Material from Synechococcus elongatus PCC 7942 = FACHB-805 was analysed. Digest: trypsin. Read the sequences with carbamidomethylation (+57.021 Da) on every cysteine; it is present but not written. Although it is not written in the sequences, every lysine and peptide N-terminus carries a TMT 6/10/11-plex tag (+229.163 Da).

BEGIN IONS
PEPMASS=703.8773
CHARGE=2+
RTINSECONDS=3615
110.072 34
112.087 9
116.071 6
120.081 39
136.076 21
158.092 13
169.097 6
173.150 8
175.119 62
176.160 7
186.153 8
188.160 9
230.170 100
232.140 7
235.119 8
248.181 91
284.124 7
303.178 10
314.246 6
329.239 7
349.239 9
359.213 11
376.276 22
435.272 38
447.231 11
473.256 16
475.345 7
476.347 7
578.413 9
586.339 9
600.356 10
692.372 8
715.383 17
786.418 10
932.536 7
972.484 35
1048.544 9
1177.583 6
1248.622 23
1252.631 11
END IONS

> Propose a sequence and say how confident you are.
ENIEAADFLR
P(correct): 0.99

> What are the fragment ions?
y1 +R (175.12); y3 +FL (435.27); y6 +AAD (692.37); y9 +NIE (1048.54); b1 +E (359.21); b2 +N (473.26); b3 +I (586.34); b4 +E (715.38); b5 +A (786.42); b7 +AD (972.48); y1-NH3 (158.09); imm. R-NH3 (112.09); imm. F (120.08); tag ion (230.17)